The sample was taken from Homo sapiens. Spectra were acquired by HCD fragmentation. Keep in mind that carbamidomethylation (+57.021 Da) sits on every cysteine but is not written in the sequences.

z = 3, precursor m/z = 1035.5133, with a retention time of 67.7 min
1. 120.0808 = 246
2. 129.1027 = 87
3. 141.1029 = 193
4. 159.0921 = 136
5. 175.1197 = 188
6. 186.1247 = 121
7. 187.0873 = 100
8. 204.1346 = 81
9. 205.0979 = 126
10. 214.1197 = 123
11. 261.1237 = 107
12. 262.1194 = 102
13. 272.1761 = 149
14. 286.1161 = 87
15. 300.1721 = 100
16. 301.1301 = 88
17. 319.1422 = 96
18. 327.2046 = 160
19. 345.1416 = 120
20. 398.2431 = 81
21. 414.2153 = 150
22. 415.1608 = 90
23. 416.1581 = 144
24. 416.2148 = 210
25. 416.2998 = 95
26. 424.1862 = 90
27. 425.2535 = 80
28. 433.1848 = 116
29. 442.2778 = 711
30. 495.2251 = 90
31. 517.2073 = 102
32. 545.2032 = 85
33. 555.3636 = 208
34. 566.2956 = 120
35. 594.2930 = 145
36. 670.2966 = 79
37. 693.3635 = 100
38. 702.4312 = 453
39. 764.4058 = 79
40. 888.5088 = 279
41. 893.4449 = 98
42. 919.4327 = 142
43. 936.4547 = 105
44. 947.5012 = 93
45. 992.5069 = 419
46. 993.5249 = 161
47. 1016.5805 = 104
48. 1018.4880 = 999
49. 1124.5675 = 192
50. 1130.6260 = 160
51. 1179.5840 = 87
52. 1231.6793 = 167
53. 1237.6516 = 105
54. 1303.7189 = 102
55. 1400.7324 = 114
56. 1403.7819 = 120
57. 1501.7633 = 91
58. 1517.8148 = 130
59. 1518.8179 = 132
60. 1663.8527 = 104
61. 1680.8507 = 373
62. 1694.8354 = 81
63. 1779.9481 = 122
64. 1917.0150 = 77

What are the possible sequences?
FGGGNEGIVDELHVYNTATNQWFIPAVR (prob. 0.99)

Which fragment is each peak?
442.2778,y(4)
702.4312,y(6)
1680.8507,y(14)
888.5088,y(7)
120.0808,immonium F
555.3636,y(5)
175.1197,y(1)
1231.6793,y(10)
1130.6260,y(9)
416.1581,b(5)-NH3
159.0921,immonium W
1518.8179,y(13) 13C
1517.8148,y(13)
205.0979,b(2)
1779.9481,y(15)
433.1848,b(5)
1663.8527,y(14)-NH3
1016.5805,y(8)
262.1194,b(3)
693.3635,y(12)-H2O^2
187.0873,b(2)-H2O
319.1422,b(4)
495.2251,internal DELH
301.1301,b(4)-H2O
286.1161,internal GGGN
545.2032,b(6)-NH3
425.2535,y(4)-NH3

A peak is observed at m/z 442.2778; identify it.
m/z 442.2778 corresponds to y(4), i.e. the last 4 residues (PAVR), charge 1+.